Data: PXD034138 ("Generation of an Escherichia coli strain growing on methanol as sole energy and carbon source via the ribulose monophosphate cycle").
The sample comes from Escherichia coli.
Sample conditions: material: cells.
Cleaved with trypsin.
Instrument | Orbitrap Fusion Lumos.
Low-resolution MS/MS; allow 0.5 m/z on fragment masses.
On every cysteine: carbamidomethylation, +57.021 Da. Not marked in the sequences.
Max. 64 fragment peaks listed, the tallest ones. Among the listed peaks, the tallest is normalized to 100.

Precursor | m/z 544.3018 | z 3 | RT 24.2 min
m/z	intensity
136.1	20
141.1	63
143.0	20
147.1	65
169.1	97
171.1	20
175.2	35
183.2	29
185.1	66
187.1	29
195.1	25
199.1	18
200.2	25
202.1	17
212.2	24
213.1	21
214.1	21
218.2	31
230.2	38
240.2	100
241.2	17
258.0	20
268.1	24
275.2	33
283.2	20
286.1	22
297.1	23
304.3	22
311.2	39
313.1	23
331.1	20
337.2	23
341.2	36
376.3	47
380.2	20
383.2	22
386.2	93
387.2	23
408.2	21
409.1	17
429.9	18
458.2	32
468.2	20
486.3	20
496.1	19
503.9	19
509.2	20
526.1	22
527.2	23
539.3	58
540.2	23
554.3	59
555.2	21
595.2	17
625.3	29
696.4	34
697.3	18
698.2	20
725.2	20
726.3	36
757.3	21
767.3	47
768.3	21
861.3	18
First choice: PAAAPAKQEAAAPAPAAK
Conf.: confident, 99%
Lower-ranked matches: none
Bonds covered: 11 of 17; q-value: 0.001; Organism: Escherichia coli; Neutral mass: 1629.884 Da; Peptide ends: one end was not made by the enzyme; Residues the ladder does not order: P1-A2, A6-K7, Q8-A10, P13-A14, P15-A16
Fragment ions:
- 240.2: b3
- 169.1: b2
- 386.2: y4
- 147.1: y1
- 141.1: a2
- 554.3: y6
- 539.3: b12++
- 767.3: y17++ or y9
- 311.2: b4
- 696.4: y8
- 218.2: y2
- 625.3: y7
- 200.2: y2-H2O
- 212.2: a3
- 387.2: y4 M+1
- 304.3: b7++
- 408.2: b5
- 555.2: y6 M+1
- 468.2: b10++
- 283.2: a4
- 380.2: a5
- 503.9: b11++ or y11-H2O++
- 697.3: y8 M+1